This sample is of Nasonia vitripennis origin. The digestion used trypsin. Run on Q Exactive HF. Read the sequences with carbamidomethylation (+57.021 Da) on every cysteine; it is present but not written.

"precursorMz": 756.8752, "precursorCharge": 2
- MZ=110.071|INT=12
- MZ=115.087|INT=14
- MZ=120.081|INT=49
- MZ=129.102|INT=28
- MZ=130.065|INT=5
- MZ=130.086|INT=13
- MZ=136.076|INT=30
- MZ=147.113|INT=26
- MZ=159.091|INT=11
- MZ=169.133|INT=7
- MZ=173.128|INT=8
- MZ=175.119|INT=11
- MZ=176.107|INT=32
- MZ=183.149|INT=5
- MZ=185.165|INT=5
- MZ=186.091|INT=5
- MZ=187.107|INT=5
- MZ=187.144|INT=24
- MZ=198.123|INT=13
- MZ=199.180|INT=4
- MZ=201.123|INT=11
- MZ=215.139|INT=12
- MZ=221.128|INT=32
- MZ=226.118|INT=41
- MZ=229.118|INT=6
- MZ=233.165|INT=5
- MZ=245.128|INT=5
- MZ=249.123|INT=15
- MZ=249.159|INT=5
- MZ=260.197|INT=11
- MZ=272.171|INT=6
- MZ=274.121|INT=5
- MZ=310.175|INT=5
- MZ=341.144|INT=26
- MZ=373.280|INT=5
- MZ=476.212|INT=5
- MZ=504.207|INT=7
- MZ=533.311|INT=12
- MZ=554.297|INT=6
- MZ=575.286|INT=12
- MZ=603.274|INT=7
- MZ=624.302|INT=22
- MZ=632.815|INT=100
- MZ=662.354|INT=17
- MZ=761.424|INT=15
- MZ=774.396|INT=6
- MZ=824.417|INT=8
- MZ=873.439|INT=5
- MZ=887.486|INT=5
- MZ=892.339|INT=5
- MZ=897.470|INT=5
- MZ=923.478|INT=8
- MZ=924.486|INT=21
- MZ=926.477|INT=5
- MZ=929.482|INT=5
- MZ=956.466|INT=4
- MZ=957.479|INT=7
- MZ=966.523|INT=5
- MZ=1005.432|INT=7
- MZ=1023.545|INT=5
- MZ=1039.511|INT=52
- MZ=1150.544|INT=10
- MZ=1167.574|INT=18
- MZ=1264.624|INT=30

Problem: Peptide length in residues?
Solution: It contains 12 residues.

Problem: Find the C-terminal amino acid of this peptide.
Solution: K (lysine).

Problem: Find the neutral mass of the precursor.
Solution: M = (m/z − 1.00728) × 2 = 1511.736 Da.

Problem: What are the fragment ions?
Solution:
mz,ion
120.081,imm F
129.102,y1-H2O
130.086,y1-NH3
136.076,imm Y
147.113,y1
198.123,int PQ-CO
201.123,int VE-CO
221.128,a2
226.118,int PQ
229.118,int VE
249.123,b2
260.197,y2
274.121,int CL
341.144,int PQD
373.280,y3
504.207,int PQDY
533.311,y4
575.286,y9-H2O(2+)
603.274,int PQDYV
624.302,y10-NH3(2+)
632.815,y10(2+)
662.354,y5
761.424,y6
924.486,y7
1039.511,y8
1150.544,y9-NH3
1167.574,y9
1264.624,y10

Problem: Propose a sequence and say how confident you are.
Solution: FTPQDYVECLIK (99%)

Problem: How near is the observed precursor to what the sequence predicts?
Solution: Compared with the calculated m/z (756.8738), the error amounts to +1.9 ppm.

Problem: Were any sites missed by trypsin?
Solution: No missed cleavages.

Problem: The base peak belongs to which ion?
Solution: The ion y10(2+) accounts for m/z 632.815: the last 10 residues (PQDYVECLIK), charge 2+.